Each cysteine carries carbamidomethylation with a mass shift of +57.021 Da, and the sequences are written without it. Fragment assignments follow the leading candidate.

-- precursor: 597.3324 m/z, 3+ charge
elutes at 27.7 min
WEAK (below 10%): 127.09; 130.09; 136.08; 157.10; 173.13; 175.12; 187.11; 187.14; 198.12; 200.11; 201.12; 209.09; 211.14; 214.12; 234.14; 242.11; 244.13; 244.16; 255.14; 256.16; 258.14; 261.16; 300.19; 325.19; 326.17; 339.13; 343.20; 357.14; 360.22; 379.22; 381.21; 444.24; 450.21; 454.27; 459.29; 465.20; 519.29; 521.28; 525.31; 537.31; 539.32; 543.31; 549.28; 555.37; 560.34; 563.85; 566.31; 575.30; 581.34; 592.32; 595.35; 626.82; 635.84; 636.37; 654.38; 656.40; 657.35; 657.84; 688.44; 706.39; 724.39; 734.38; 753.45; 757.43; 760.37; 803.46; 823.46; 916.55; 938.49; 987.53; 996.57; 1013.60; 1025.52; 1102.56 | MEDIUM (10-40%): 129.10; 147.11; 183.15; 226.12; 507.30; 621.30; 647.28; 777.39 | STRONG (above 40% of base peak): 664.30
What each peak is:
y1+ +K	147.11
y2+ +N	261.16
y3+ +V	360.22
y4+ +V	459.29
y5+ +T	560.34
y6+ +K	688.44
y7+ +D	803.46
y8+ +L	916.55
y9+ +P	1013.60
y9++	507.30
y10++ +I	563.85
b1+ +[+43.0058]-R	200.11
b3+ +YS	450.21
b4+ +V	549.28
b5+ +D	664.30
b6+ +I	777.39
b8+ +PL	987.53
b9+ +D	1102.56
y1-H2O+	129.10
y1-NH3+	130.09
y2-NH3+	244.13
y3-NH3+	343.20
y5-NH3+	543.31
y9-NH3+	996.57
b5-NH3+	647.28
b6-NH3+	760.37
b11-H2O++	657.35
b11-NH3++	657.84
a4+	521.28
int. TV-CO	173.13
int. IP-CO	183.15
int. SV	187.11
int. TV	201.12
int. IP	211.14
int. VN	214.12
int. TVV	300.19
int. DIP	326.17
int. DKTV	444.24
int. PLDK	454.27
int. YSVD	465.20
int. PLDKTV	654.38
Y immonium	136.08
Candidate: [+43.0058]-RYSVDIPLDKTVVNK
How sure: confident, 99%
Mods: carbamylation on the N-terminus
Formula: C79H132N22O25
Error: +1.1 ppm
Bond coverage: 13 of 14
Source protein: Large ribosomal subunit protein eL27 (RPL27, P61353)
Taxon: Homo sapiens
Residues the ladder does not order: Y2-S3

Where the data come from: The material is from Homo sapiens. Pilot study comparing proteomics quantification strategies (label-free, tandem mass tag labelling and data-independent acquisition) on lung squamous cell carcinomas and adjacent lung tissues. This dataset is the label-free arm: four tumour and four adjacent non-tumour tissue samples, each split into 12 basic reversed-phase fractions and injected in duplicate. The sample: material: lung tissue; clinical group: lung squamous cell carcinoma tumor; method: label-free LC-MS/MS, Q Exactive, basic reversed-phase fractionation; fraction: bRPLC fraction 08. Acquired with HCD fragmentation.